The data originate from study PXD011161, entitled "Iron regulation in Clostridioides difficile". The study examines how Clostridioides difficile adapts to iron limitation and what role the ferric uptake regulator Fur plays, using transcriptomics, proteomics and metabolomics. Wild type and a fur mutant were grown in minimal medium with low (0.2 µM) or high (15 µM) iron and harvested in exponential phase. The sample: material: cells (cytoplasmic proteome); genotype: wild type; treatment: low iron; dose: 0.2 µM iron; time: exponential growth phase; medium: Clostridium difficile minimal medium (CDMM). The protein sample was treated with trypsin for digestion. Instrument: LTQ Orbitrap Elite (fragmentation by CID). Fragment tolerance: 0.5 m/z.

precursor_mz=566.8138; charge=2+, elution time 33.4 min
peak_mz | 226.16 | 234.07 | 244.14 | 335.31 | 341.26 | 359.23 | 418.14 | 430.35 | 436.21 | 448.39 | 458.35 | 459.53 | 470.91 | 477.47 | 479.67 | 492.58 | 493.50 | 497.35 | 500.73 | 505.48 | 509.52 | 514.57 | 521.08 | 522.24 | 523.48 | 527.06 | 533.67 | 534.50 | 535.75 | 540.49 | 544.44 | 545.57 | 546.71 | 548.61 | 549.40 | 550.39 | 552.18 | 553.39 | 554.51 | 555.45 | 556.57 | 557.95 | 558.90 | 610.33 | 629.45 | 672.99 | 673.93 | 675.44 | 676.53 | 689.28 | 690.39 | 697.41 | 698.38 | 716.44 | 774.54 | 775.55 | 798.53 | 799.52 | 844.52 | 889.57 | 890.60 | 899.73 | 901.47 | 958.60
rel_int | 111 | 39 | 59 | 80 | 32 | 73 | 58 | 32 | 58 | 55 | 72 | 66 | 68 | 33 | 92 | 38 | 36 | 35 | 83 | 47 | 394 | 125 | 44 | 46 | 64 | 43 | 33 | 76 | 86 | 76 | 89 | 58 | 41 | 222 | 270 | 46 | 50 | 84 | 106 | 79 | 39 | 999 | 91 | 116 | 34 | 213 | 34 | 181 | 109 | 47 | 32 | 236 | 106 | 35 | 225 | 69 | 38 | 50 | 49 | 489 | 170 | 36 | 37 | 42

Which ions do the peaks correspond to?
234.07 is y2 +SK, 335.31 is y3 +T, 448.39 is y4 +L, 675.44 is y6 +NL, 774.54 is y7 +V, 889.57 is y8 +D, 509.52 is y9++ +K, 244.14 is b2 +DK, 359.23 is b3 +D, 458.35 is b4 +V, 798.53 is b7 +NLL, 899.73 is b8 +T, 226.16 is b2-H2O, 341.26 is b3-H2O, 544.44 is y5-NH3 or a5, 557.95 is parent-H2O++, 775.55 is y7 M+1, 890.60 is y8 M+1

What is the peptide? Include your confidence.
1. DKDVNLLTSK, probability 0.99

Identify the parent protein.
Protein DltD (dltD, A0A9P3YS50), residues 290 to 299.

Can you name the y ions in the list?
y2, y3, y4, y6, y7, y8 and y9.

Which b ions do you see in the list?
b2, b3, b4, b7 and b8.

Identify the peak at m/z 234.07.
The peak at m/z 234.07 is y2: the last 2 residues (SK), charge 1+.